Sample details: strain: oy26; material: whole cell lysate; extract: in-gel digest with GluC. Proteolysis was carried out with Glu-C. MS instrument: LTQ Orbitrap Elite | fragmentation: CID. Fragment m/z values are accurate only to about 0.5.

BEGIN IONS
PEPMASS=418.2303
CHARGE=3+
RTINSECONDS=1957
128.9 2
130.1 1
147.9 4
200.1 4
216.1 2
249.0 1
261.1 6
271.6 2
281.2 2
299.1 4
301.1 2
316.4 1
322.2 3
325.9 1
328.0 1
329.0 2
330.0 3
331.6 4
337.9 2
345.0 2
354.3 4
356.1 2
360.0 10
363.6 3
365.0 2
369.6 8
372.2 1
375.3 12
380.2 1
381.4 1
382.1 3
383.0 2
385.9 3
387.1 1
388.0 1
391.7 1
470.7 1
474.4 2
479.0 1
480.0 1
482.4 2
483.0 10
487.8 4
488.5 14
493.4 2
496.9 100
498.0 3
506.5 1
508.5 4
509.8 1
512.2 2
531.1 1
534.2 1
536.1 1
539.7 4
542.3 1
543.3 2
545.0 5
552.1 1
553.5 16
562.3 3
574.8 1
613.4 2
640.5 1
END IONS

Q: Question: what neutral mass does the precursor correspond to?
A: 1251.669 Da; that is (m/z − 1.00728) times 3.

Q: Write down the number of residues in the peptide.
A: The peptide is 11 residues long.

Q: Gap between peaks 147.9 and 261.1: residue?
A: Subtraction gives 113.2, which matches the residue mass of leucine or isoleucine (L/I) (113.1).

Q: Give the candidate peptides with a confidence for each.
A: SGRIQAKNHLE
ID confidence: very high, 99%

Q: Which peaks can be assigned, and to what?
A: y1 (147.9) | y2 (261.1) | y6 2+ (356.1) | b3 (301.1) | b6 (613.4) | b9 2+ (496.9) | b10 2+ (553.5)

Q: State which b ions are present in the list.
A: b3, b6, b9 and b10.